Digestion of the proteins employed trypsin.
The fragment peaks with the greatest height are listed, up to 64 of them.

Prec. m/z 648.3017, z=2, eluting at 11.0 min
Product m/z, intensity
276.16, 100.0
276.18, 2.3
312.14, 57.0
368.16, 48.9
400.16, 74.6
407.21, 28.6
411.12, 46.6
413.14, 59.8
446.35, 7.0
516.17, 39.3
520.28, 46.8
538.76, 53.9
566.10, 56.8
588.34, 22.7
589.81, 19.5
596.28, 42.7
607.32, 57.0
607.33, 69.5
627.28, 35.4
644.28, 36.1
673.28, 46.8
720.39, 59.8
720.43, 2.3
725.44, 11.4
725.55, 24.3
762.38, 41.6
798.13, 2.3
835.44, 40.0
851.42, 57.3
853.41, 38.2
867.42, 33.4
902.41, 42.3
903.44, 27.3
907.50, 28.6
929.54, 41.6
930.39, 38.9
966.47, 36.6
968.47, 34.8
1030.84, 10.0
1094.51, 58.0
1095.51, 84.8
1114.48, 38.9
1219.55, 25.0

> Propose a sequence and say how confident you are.
SNQDMLSIMEK
Confidence in the match: 99%
Alternatives: -

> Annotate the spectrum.
- 520.28: y4
- 538.76: y9-H2O++
- 596.28: y10-NH3++
- 607.32: y5
- 720.39: y6
- 966.47: y8
- 1094.51: y9

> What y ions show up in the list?
y4, y5, y6, y8 and y9.

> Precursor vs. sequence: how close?
The m/z should be 648.3021 in theory, so the error is -0.7 ppm.

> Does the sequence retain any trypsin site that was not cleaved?
No, none.

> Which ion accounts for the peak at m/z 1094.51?
m/z 1094.51, ion y9, the last 9 residues (QDMLSIMEK), charge 1+.